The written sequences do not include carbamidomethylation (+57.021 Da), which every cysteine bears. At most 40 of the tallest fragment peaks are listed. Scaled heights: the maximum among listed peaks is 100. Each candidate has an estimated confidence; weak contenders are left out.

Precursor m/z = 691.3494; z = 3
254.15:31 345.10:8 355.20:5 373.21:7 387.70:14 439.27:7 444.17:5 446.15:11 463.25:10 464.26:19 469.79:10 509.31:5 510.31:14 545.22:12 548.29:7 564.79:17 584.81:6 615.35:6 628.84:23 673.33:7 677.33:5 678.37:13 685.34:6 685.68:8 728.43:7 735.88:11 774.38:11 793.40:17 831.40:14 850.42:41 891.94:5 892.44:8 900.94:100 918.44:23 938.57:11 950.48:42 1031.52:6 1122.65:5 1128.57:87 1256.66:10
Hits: {"ATVTNDDVKPLSGPEMLER": "secure"}
Formula: C87H146N24O32S; Calculated mass: 2071.0256 Da; Error: +0.4 ppm; Intensity explained: 82%; Source protein: Tetratricopeptide repeat protein (MXAN_2461, Q1D9J2); Residues: 83-101; Taxon: Myxococcus xanthus; Neutral mass: 2071.026 Da; Order not fixed by the main ion series: A1-T2, M16-R19
Fragment annotation: 548.29 [y4] | 677.33 [y5] | 774.38 [y6] | 387.70 [y6^2] | 831.40 [y7] | 918.44 [y8] | 1031.52 [y9] | 1128.57 [y10] | 564.79 [y10^2] | 1256.66 [y11] | 628.84 [y11^2] | 678.37 [y12^2] | 735.88 [y13^2] | 793.40 [y14^2] | 850.42 [y15^2] | 900.94 [y16^2] | 950.48 [y17^2] | 373.21 [b4] | 891.94 [y16-H2O^2] | 892.44 [y16-NH3^2] | 254.15 [b3-H2O] | 355.20 [b4-H2O] | 685.34 [precursor-H2O^3] | 345.10 [NDD internal] | 444.17 [NDDV internal] | 446.15 [TNDD internal] | 685.68 [precursor-H2O^3 13C]

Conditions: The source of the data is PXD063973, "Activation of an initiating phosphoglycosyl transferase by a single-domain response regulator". The sample comes from Myxococcus xanthus DK 1622. The sample: strain: DK1622 background; material: cells. Digestion enzyme: trypsin. Instrument and fragmentation method: Orbitrap Exploris 480, HCD.